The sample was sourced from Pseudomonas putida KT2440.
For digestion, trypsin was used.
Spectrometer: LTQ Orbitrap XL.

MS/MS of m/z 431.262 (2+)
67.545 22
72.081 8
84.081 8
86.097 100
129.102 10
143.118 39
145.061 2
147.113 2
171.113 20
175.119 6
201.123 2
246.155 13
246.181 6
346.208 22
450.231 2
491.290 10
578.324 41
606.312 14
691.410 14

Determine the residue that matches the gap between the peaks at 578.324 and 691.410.
A difference of 113.086 is observed; it matches leucine or isoleucine (L/I), residue mass 113.084.

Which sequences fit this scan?
GLLSSTRK (confidence 0.98)

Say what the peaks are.
imm(L/I): 86.097
y5: 578.324
a2: 143.118
y6++: 346.208
b2: 171.113
y6: 691.410
y4: 491.290
y1-H2O: 129.102
imm(K-NH3): 84.081
y1: 147.113
int LS: 201.123

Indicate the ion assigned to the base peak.
At m/z 86.097: imm(L/I), corresponding to the immonium ion of leucine or isoleucine.

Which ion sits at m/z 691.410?
The peak at m/z 691.410 comes from y6, that is, the last 6 residues (LSSTRK), charge 1+.

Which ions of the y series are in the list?
y1, y4, y5 and y6.